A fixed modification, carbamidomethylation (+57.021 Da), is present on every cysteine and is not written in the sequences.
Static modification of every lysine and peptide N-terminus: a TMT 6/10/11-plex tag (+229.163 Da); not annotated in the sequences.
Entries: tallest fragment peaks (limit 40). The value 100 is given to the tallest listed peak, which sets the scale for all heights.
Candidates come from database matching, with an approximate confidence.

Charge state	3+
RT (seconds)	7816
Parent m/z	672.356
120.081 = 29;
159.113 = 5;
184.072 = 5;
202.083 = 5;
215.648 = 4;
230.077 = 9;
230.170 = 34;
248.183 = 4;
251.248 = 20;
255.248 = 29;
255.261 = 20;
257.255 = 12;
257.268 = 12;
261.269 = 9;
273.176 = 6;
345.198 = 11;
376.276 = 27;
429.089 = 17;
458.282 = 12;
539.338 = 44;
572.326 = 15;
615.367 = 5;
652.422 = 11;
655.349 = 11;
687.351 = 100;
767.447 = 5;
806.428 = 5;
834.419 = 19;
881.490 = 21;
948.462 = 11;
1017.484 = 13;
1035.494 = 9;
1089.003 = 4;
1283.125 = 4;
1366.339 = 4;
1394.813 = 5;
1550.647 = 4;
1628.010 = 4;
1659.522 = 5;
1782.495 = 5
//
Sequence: DINDFNSVNDIYK (0.99)
Modified residues: only the fixed ones
Calculated monoisotopic mass: 2014.0413 Da
Explained intensity: 67%
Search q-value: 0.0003
Residues the ladder does not order: none
Fragment matches: 376.276 (y1), 539.338 (y2), 652.422 (y3), 767.447 (y4), 881.490 (y5), 345.198 (b1), 458.282 (b2), 572.326 (b3), 687.351 (b4), 834.419 (b5), 948.462 (b6), 1035.494 (b7), 1017.484 (b7-H2O), 806.428 (a5), 184.072 (int NS-H2O), 202.083 (int NS), 230.077 (int ND), 120.081 (Imm-F), 230.170 (cleaved tag)

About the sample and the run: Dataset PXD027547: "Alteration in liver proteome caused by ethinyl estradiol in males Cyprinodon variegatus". Taxonomy: Cyprinodon variegatus. The sample: run type: fraction series; material: liver; sex: male; TMT mix: 5 ethinyl estradiol 100 ng/L pools and 5 solvent control (DMSO) pools; time: 7 days exposure. Protein cleavage by trypsin. Run on LTQ Orbitrap Elite.